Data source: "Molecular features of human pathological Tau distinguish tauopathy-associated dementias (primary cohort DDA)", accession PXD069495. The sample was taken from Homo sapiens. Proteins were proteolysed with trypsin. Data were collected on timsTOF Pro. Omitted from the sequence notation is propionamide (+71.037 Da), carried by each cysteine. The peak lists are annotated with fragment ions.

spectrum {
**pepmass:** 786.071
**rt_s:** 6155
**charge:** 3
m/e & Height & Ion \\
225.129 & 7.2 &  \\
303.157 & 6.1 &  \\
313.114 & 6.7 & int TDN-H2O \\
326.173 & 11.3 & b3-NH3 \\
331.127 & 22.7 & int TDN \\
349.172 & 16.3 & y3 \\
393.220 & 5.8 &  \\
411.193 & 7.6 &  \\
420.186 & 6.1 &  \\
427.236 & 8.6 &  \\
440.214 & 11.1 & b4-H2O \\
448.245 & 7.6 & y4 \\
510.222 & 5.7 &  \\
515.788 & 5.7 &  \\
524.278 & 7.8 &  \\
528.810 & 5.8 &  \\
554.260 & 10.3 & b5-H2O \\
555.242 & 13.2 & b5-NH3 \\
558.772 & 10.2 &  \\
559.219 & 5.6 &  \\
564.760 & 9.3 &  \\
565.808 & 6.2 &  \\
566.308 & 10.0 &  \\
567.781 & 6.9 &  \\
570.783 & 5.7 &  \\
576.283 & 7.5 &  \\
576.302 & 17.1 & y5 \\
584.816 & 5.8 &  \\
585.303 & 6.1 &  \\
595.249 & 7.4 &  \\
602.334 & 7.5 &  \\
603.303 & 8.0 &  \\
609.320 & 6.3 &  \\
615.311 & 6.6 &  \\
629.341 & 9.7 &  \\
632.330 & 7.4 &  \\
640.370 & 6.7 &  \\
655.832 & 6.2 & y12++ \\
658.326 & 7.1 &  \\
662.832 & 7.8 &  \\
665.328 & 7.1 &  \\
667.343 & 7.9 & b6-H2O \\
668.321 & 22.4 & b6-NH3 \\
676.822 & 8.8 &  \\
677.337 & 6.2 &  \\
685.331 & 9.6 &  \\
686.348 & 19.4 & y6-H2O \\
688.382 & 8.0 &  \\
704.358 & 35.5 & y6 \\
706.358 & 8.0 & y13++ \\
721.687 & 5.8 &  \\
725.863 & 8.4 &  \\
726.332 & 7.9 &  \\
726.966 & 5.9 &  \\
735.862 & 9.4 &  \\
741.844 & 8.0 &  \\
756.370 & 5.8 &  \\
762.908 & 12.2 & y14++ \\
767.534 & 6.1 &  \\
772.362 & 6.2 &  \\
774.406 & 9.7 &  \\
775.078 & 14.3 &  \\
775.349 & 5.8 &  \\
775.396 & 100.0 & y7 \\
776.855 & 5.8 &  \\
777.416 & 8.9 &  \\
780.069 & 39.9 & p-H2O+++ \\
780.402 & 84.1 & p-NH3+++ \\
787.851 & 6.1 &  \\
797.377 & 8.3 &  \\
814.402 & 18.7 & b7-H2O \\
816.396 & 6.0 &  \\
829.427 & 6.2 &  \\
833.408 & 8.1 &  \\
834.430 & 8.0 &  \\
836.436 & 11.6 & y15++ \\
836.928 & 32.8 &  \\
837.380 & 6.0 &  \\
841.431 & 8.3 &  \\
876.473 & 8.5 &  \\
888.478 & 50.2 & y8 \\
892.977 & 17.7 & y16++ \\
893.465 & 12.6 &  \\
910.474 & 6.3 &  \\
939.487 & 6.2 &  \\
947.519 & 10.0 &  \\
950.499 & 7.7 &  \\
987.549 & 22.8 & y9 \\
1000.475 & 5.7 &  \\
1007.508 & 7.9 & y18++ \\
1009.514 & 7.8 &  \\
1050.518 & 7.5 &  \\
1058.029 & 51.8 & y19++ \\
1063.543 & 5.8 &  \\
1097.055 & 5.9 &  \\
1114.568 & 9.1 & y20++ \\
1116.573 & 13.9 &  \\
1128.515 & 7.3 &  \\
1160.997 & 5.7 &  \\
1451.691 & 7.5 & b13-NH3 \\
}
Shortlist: {"QITDNIFLTTAEVIAQQVSDK with a sodium ion in place of a proton (+21.982 Da) (unlocalised)": "strong, 90%"}
From protein: NADP-dependent malic enzyme (ME1, P48163); Neutral mass: 2355.191 Da